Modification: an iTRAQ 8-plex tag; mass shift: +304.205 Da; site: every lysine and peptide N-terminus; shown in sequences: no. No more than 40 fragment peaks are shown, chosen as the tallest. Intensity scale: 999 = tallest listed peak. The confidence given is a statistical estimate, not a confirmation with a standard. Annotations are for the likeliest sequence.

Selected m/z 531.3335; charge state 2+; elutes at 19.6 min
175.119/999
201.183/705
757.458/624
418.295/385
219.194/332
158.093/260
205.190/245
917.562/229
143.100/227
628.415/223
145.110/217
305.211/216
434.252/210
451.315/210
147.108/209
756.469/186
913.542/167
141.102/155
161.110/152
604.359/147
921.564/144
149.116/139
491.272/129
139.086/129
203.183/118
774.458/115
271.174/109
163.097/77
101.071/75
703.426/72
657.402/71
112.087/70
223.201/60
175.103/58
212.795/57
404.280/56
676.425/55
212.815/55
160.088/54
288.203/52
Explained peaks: 112.087 imm R-NH3; 158.093 y1-NH3; 175.119 y1; 271.174 y2-NH3; 288.203 y2; 305.211 whole tag; 434.252 b1; 491.272 b2; 604.359 b3; 628.415 y6; 703.426 b4; 756.469 b5-H2O; 774.458 b5
Potential peptides: {"EGIVALR": "98%"}
PTMs: only the fixed ones
Calculated monoisotopic mass: 1060.6547 Da
Precursor mass error: -2.2 ppm
Matched intensity: 36%
Bond coverage: 6 of 6
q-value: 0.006
Observed mass: 1060.652 Da

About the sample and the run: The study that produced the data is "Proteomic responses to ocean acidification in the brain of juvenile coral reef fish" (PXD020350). Source species: Acanthochromis polyacanthus. Sample details: material: whole brain; time: juvenile, 5 weeks old; extract: protein, tryptic peptides, SCX fractionated; mixed channels: control and elevated CO2 (short-term, long-term, inter-generational) for sensitive and tolerant parental phenotypes. Protease used: trypsin. Analysis was carried out on Q Exactive HF.